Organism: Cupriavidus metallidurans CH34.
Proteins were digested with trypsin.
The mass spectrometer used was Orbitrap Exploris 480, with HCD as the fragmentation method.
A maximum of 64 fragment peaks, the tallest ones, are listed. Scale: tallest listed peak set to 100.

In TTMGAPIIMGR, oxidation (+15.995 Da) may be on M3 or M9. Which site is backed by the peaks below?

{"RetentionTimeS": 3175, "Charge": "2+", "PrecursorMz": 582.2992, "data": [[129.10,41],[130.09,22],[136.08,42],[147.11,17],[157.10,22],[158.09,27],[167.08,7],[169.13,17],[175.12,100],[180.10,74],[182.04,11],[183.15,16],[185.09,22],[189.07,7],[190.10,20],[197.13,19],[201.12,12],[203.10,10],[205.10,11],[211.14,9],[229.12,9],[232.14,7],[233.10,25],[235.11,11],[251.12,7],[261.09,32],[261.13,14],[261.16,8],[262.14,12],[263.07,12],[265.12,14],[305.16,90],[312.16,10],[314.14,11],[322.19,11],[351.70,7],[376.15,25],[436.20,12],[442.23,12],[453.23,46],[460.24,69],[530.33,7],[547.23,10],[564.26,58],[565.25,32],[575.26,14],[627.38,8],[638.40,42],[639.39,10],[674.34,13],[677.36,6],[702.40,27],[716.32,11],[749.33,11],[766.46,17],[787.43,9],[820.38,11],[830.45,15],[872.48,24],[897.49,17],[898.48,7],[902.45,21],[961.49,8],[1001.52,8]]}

M9 accounts for y6(2+) at 351.70, y6 at 702.40 and y8 at 830.45, which M3 cannot do. The site is M9, that is, TTMGAPIIM(ox)GR.

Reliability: near certain
Annotation: 175.12 = y1 | 638.40 = y6-CH4SO | 702.40 = y6 | 158.09 = y1-NH3 | 185.09 = b2-H2O | 766.46 = y8-CH4SO | 897.49 = y9-CH4SO | 830.45 = y8 | 203.10 = b2 | 961.49 = y9 | 232.14 = y2 | 351.70 = y6(2+)
Probable co-eluting peptide: LM(ox)DIVDPTDK, charge 2, m/z 581.79; its peaks: 147.11 = y1 | 261.13 = b2 | 262.14 = y2 | 376.15 = b3 | 460.24 = y4 | 575.26 = y5 | 674.34 = y6 | 902.45 = y8